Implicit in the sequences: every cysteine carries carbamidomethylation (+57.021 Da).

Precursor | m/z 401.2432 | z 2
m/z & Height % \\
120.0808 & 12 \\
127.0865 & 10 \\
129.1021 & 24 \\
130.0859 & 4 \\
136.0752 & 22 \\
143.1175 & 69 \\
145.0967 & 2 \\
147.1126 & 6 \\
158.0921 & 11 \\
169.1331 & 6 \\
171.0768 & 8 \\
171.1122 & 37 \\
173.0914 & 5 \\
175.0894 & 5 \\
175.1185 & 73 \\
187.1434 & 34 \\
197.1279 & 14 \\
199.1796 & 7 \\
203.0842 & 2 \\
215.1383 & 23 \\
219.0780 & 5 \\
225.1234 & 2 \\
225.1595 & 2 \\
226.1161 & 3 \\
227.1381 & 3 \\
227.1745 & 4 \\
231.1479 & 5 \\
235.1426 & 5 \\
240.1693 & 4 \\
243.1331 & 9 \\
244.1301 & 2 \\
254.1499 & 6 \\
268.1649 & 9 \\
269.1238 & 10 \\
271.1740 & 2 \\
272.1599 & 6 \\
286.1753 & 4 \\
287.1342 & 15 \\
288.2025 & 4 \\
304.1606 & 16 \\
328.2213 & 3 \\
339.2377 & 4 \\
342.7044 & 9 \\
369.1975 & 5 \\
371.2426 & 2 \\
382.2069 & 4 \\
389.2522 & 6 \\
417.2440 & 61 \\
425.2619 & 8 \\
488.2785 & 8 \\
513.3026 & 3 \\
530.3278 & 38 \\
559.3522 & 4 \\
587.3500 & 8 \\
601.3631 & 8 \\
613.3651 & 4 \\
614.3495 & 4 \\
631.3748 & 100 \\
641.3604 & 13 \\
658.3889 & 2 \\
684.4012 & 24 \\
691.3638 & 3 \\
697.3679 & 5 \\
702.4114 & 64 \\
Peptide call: VATLLER
Conf.: 99%
Elemental formula: C35H64N10O11; Bond coverage: 6 of 6; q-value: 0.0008; Protein: Tyrosine-protein phosphatase non-receptor type 23 (Ptpn23, Q6PB44); Species: Mus musculus
Identified fragments:
  175.1185 y1 +R
  304.1606 y2 +E
  417.2440 y3 +L
  530.3278 y4 +L
  631.3748 y5 +T
  702.4114 y6 +A
  171.1122 b2 +VA
  272.1599 b3 +T
  158.0921 y1-NH3
  287.1342 y2-NH3
  513.3026 y4-NH3
  613.3651 y5-H2O
  614.3495 y5-NH3
  684.4012 y6-H2O
  342.7044 y6-H2O^2
  254.1499 b3-H2O
  143.1175 a2
  145.0967 int(AT-CO)
  173.0914 int(AT)
  187.1434 int(TL-CO)
  197.1279 int(TL-H2O)
  199.1796 int(LL-CO)
  215.1383 int(TL)
  225.1234 int(LE-H2O)
  227.1745 int(LL)
  243.1331 int(LE)
  268.1649 int(ATL-H2O)
  286.1753 int(ATL)
  328.2213 int(TLL)

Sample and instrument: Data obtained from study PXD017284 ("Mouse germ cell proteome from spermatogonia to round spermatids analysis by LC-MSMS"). Sample source (organism): Mus musculus. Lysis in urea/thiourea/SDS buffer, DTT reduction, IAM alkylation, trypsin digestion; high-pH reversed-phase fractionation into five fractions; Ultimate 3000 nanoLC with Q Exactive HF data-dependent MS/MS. Sample details: material: male germ cells; fraction: fraction 2. Proteolytic enzyme: trypsin. Instrument: Q Exactive HF; fragmentation: HCD.